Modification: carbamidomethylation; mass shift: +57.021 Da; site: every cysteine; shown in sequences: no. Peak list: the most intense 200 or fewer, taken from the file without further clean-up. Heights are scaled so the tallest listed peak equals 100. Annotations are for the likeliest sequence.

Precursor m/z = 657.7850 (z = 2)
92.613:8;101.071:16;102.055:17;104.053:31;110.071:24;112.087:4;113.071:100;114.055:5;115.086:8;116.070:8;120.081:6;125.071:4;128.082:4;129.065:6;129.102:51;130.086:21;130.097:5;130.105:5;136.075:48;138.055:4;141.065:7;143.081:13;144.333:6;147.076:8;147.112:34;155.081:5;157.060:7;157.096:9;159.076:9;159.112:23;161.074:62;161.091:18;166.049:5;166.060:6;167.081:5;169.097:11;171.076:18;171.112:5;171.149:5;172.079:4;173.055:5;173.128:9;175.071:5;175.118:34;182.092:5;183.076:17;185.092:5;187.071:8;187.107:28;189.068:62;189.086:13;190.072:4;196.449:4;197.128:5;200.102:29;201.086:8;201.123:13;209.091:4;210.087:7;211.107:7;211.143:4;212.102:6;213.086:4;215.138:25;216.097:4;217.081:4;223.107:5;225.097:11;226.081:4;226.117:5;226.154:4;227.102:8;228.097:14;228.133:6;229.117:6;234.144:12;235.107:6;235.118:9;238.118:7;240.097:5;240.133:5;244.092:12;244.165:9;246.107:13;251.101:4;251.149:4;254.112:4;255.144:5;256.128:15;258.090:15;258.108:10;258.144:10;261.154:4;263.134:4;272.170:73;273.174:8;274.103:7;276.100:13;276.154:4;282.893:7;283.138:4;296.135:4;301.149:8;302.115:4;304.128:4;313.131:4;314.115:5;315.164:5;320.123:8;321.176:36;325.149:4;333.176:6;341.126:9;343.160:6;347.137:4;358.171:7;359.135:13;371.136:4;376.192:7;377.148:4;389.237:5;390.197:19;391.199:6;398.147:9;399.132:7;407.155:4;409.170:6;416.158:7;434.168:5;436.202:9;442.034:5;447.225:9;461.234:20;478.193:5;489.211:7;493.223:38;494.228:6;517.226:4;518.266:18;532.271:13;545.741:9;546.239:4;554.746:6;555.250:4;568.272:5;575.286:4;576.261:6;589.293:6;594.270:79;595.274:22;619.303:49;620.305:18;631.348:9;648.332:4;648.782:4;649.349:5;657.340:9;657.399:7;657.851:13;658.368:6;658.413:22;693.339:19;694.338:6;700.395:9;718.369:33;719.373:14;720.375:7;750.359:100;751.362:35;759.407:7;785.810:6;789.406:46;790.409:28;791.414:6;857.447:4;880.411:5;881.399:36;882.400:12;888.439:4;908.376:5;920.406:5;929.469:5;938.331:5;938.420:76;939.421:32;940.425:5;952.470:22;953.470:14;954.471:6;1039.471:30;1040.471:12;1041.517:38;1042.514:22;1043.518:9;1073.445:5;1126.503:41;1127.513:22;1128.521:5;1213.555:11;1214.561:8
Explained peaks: 147.11 (y1), 234.14 (y2), 321.18 (y3), 436.20 (y4), 493.22 (y5), 594.27 (y6), 693.34 (y7), 750.36 (y8), 881.40 (y9), 938.42 (y10), 1039.47 (y11), 1126.50 (y12), 189.07 (b2), 276.10 (b3), 377.15 (b4), 434.17 (b5), 129.10 (y1-H2O), 130.09 (y1-NH3), 576.26 (y6-H2O), 920.41 (y10-H2O), 554.75 (y12-H2O 2+), 258.09 (b3-H2O), 359.14 (b4-H2O), 416.16 (b5-H2O), 161.07 (a2), 648.78 (precursor-H2O 2+), 228.10 (internal-STG-H2O), 240.13 (internal-GVT-H2O), 246.11 (internal-STG), 258.14 (internal-GVT), 274.10 (internal-TGD), 302.12 (internal-MST-H2O), 315.16 (internal-GVTG), 320.12 (internal-MST), 347.14 (internal-TGMG), 104.05 (Imm-M), 130.11 (y1-H2O 13C), 190.07 (b2 13C), 494.23 (y5 13C), 555.25 (y12-H2O 2+ 13C), 595.27 (y6 13C), 694.34 (y7 13C), 751.36 (y8 13C), 882.40 (y9 13C), 939.42 (y10 13C), 940.43 (y10 13C2), 1040.47 (y11 13C), 1127.51 (y12 13C), 1128.52 (y12 13C2)
Top candidate: GMSTGMGVTGDSSK
Chance of being right: 99%
Also possible: none close
Mods: none | Theoretical neutral mass: 1313.5592 Da | Precursor error: -2.8 ppm | Explained intensity: 39% | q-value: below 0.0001 | Protein's organism: Sparus aurata | Observed mass: 1313.555 Da | Order taken from the database: G1-M2

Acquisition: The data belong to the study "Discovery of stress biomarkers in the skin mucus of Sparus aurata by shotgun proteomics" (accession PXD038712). Biological source: Sparus aurata. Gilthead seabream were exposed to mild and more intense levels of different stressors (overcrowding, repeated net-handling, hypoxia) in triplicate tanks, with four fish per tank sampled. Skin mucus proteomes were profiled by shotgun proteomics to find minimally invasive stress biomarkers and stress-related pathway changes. Sample details: material: skin mucus; treatment: hypoxia. Proteins were subjected to digestion with trypsin. Acquisition instrument: Q Exactive.